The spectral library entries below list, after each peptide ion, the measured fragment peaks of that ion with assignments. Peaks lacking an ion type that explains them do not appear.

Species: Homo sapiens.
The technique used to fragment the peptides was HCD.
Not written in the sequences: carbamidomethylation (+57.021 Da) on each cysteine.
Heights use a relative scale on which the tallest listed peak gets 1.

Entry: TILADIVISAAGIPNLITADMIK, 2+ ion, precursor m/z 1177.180
{391.242, 0.04} = y3+
{438.278, 0.03} = internal IPNL
{496.278, 0.10} = b5-H2O+
{506.268, 0.09} = y4+
{514.292, 0.03} = b5+
{577.308, 0.03} = y5+
{609.366, 0.11} = b6-H2O+
{627.374, 0.04} = b6+
{678.353, 0.19} = y6+
{708.437, 0.18} = b7-H2O+
{726.446, 0.11} = b7+
{821.516, 0.04} = b8-H2O+
{839.532, 0.03} = b8+
{926.575, 0.03} = b9+
{979.590, 0.04} = b10-H2O+
{1050.627, 0.09} = b11-H2O+
{1068.643, 0.03} = b11+
{1107.638, 0.04} = b12-H2O+
{1115.621, 1.00} = y10+
{1125.653, 0.08} = b12+
{1220.734, 0.03} = b13-H2O+
{1228.706, 0.08} = y11+
{1285.730, 0.43} = y12+
{1356.758, 0.17} = y13+
{1427.797, 0.03} = y14+
{1514.840, 0.07} = y15+
Confidence: 0.99

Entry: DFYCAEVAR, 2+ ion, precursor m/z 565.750
{88.040, 0.06} = a1+
{102.055, 0.04} = imm E
{120.081, 0.20} = imm F
{133.043, 0.06} = imm C(cam)
{136.076, 0.86} = imm Y
{175.119, 0.18} = y1+
{235.108, 1.00} = a2+
{246.155, 0.09} = y2+
{263.103, 0.32} = b2+
{324.101, 0.08} = internal YC
{345.224, 0.11} = y3+
{353.171, 0.04} = y6++
{361.118, 0.07} = internal CAE
{426.165, 0.04} = b3+
{434.703, 0.04} = y7++
{474.267, 0.17} = y4+
{545.304, 0.56} = y5+
{705.334, 0.79} = y6+
{868.398, 0.58} = y7+
Confidence: 0.99

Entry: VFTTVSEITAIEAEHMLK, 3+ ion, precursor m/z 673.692
{110.072, 0.08} = imm H
{120.082, 1.00} = imm F
{129.103, 0.06} = y1-H2O+
{130.087, 0.09} = y1-NH3+
{147.113, 0.10} = y1+
{173.129, 0.10} = internal TV-CO
{175.108, 0.06} = internal TT-CO
{185.093, 0.14} = internal TT-H2O
{201.125, 0.08} = internal TV
{203.104, 0.09} = internal TT
{215.140, 0.06} = internal IT
{217.083, 0.12} = internal SE
{219.150, 0.88} = a2+
{247.145, 0.30} = b2+
{249.125, 0.06} = internal FT
{260.198, 0.06} = y2+
{298.142, 0.06} = internal VSE-H2O
{316.152, 0.04} = internal VSE
{391.240, 0.05} = y3+
{431.228, 0.08} = b4-H2O+
{528.299, 0.12} = y4+
{657.342, 0.06} = y5+
{728.378, 0.18} = y6+
{736.382, 0.08} = y13++
{746.375, 0.05} = b7-H2O+
{857.423, 0.24} = y7+
{970.508, 0.18} = y8+
{1041.546, 0.15} = y9+
{1142.592, 0.23} = y10+
{1255.681, 0.07} = y11+
Confidence: 0.99

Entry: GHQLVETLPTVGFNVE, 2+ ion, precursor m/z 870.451
{120.081, 0.17} = imm F
{186.124, 0.27} = internal NV-CO
{195.089, 0.16} = b2+
{214.119, 0.26} = internal NV
{247.129, 0.19} = y2+
{262.119, 0.14} = internal FN
{319.140, 0.36} = internal GFN
{323.146, 0.22} = b3+
{361.174, 0.07} = y3+
{418.208, 0.56} = internal VGFN
{436.231, 0.26} = b4+
{517.281, 0.15} = b5-H2O+
{535.299, 0.35} = b5+
{548.233, 0.09} = y5-NH3+
{565.261, 0.10} = y5+
{616.310, 0.22} = internal PTVGFN
{664.337, 0.31} = b6+
{765.388, 0.28} = b7+
{850.476, 0.07} = a8+
{860.463, 0.72} = b8-H2O+
{862.432, 0.87} = y8+
{878.474, 1.00} = b8+
{975.518, 0.11} = b9+
{1058.560, 0.08} = b10-H2O+
{1076.569, 0.10} = b10+
{1157.629, 0.22} = b11-H2O+
{1175.644, 0.32} = b11+
{1232.668, 0.07} = b12+
{1379.735, 0.08} = b13+
Confidence: 0.99

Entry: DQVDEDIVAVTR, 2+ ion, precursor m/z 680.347
{175.120, 0.11} = y1+
{201.124, 0.02} = internal VT
{215.103, 0.02} = internal VD
{216.099, 0.05} = a2+
{226.083, 0.13} = b2-H2O+
{227.068, 0.19} = b2-NH3+
{244.094, 1.00} = b2+
{276.168, 0.13} = y2+
{326.136, 0.03} = b3-NH3+
{343.163, 0.09} = b3+
{360.105, 0.03} = internal DED
{375.237, 0.07} = y3+
{441.164, 0.04} = b4-NH3+
{446.275, 0.18} = y4+
{458.190, 0.02} = b4+
{459.175, 0.03} = internal VDED
{545.343, 0.19} = y5+
{658.429, 0.15} = y6+
{773.457, 0.16} = y7+
{884.490, 0.03} = y8-H2O+
{902.499, 0.18} = y8+
{999.523, 0.02} = y9-H2O+
{1017.527, 0.47} = y9+
{1116.596, 0.30} = y10+
Confidence: 0.99